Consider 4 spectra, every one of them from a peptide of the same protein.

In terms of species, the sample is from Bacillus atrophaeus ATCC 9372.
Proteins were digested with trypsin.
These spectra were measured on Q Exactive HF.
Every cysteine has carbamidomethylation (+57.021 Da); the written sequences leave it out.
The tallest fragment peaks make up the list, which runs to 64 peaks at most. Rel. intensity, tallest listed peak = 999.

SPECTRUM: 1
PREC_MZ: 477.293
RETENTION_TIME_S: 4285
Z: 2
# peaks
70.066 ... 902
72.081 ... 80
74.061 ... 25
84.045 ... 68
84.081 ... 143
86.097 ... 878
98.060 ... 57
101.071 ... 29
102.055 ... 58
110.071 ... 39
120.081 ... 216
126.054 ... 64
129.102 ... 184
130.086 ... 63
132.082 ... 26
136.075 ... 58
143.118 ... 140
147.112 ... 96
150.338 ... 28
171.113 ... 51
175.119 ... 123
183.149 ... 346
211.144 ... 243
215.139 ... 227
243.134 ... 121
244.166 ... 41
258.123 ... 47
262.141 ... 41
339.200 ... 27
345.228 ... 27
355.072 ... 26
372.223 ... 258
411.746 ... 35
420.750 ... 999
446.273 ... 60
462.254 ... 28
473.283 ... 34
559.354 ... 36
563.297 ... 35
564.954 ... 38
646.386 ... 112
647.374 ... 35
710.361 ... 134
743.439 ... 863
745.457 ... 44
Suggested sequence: LPPSLTGLR
How sure: almost certain
Other possibilities: -
Marked peaks:
imm(P) 70.066
imm(T) 74.061
imm(L/I) 86.097
int. GL-CO 143.118
int. GL 171.113
y1 175.119
a2 183.149
b2 211.144
int. LT 215.139
y7++ 372.223
y8-H2O++ 411.746
y8++ 420.750
y4 446.273
y5 559.354
y6 646.386
y7 743.439

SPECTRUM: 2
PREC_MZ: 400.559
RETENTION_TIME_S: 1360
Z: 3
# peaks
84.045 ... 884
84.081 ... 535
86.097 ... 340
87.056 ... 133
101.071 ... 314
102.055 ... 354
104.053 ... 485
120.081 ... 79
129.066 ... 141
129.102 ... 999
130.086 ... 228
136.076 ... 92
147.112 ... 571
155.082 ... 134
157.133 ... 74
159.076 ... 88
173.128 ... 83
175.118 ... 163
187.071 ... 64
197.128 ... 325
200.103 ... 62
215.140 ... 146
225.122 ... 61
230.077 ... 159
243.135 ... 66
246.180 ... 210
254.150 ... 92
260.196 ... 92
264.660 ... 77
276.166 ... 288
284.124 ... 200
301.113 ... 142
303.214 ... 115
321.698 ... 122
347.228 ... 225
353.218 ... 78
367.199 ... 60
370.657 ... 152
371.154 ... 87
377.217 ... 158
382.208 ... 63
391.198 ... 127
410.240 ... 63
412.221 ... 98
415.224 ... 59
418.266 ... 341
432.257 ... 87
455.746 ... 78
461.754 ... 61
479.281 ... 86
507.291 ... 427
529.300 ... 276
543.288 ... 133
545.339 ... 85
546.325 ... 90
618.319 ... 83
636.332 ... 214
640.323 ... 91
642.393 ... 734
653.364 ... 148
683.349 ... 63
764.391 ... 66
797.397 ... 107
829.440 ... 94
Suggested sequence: ELKPGEQATVK
How sure: almost certain
Other possibilities: -
Marked peaks:
imm(E-H2O) 84.045
imm(K-NH3) 84.081
imm(L/I) 86.097
imm(Q) 101.071
a1 102.055
y1-H2O 129.102
y1-NH3 130.086
y1 147.112
a2 215.140
b2-H2O 225.122
b2 243.135
y2 246.180
b5-H2O++ 254.150
y5-H2O++ 264.660
int. PGE 284.124
y3 347.228
b3-H2O 353.218
int. KPGE 412.221
y8++ 415.224
y4 418.266
b5-H2O 507.291
y5-NH3 529.300
y5 546.325
b6-H2O 636.332
b7-H2O 764.391
y8 829.440

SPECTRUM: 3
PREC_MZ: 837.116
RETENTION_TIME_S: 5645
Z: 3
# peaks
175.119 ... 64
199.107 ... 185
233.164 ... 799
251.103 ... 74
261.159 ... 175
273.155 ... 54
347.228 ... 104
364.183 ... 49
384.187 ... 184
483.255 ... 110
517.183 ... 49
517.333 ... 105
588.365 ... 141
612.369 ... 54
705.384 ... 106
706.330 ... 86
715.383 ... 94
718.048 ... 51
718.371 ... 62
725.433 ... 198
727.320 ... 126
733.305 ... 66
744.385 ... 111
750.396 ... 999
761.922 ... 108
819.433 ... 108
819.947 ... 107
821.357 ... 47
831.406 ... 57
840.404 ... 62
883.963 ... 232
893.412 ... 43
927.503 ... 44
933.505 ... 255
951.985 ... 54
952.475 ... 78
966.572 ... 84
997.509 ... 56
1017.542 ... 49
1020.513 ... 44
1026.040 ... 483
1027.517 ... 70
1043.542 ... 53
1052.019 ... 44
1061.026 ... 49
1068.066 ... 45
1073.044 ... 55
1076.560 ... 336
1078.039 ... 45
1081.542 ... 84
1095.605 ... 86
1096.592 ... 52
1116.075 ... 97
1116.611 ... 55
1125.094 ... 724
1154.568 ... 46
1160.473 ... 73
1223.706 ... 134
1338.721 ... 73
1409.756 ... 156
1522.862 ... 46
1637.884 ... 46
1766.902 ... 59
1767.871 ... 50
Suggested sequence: FLPTGQVEDIADKEQLHAGISLK
How sure: almost certain
Other possibilities: -
Marked peaks:
int. PT 199.107
a2 233.164
b2 261.159
y3 347.228
int. PTGQ 384.187
int. PTGQV 483.255
y5 517.333
y6 588.365
y11++ 612.369
y13++ 705.384
y20+++ 718.048
y7 725.433
y21+++ 750.396
y14++ 761.922
y15++ 819.433
y16++ 883.963
y17++ 933.505
b17-H2O++ 952.475
y9 966.572
y19-NH3++ 1017.542
y19++ 1026.040
y20-NH3++ 1068.066
b20-H2O++ 1073.044
y20++ 1076.560
y10 1095.605
y21-H2O++ 1116.075
y21++ 1125.094
b11-NH3 1154.568
y11 1223.706
y12 1338.721
y13 1409.756
y14 1522.862
y15 1637.884
y16 1766.902
b16-NH3 1767.871

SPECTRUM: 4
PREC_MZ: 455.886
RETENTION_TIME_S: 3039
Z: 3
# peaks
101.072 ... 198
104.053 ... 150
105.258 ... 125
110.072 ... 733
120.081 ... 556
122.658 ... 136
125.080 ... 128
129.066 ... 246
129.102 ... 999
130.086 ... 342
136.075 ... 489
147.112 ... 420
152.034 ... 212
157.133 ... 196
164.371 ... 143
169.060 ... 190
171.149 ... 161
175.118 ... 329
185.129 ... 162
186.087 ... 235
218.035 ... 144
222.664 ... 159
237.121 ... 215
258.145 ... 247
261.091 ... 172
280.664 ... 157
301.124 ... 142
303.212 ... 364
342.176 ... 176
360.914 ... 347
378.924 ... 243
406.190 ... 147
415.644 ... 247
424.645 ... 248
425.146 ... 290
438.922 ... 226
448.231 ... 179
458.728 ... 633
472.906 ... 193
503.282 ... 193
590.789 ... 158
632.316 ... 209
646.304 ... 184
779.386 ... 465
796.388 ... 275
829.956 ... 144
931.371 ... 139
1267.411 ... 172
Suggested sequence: GQTYHFEINEK
How sure: almost certain
Other possibilities: -
Marked peaks:
imm(Q) 101.072
imm(H) 110.072
imm(F) 120.081
y1-H2O 129.102
y1-NH3 130.086
imm(Y) 136.075
y1 147.112
b2-NH3 169.060
b2 186.087
y2-H2O 258.145
y7++ 458.728
y4 503.282
y9++ 590.789
y5 632.316
y10-NH3++ 646.304
y6 779.386

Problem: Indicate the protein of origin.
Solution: Epimerase (BATR1942_07235, A0ABN3ZCH7).

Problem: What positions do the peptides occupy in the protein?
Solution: GQTYHFEINEK (86-96), FLPTGQVEDIADKEQLHAGISLK (205-227), LPPSLTGLR (297-305), ELKPGEQATVK (306-316).

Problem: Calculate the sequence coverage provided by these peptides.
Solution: A total of 54 of 323 residues (17%).